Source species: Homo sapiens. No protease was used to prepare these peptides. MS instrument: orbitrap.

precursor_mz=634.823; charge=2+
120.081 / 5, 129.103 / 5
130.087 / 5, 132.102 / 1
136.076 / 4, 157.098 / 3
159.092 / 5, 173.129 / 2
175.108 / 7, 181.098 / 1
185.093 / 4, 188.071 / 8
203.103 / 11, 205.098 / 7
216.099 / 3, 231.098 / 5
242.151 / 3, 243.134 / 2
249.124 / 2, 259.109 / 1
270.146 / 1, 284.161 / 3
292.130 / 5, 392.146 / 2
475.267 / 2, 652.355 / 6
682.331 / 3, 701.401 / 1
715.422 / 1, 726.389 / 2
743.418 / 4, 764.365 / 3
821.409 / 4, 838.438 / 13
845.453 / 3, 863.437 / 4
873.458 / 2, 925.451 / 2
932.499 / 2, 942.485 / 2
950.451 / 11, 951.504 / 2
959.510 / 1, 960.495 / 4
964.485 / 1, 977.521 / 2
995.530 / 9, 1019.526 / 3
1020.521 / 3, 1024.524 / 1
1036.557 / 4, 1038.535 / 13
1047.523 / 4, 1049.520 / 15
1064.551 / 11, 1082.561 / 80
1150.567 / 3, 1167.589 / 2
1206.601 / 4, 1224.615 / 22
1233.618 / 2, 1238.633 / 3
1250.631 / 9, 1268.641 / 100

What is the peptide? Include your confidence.
TTVERRFSSW - 99%

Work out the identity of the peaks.
immonium F = 120.081 | immonium W = 159.092 | a2 = 175.108 | b2-H2O = 185.093 | b2 = 203.103 | y1 = 205.098 | b3-H2O = 284.161 | y2 = 292.130 | y5 = 682.331 | a6 = 715.422 | b6-NH3 = 726.389 | b6 = 743.418 | y6-NH3 = 821.409 | y6 = 838.438 | b7-NH3 = 873.458 | y7-NH3 = 950.451 | b8-H2O = 959.510 | b8-NH3 = 960.495 | b8 = 977.521 | a9 = 1036.557 | b9-NH3 = 1047.523 | y8-NH3 = 1049.520 | b9 = 1064.551 | y9-NH3 = 1150.567 | y9 = 1167.589 | precursor = 1268.641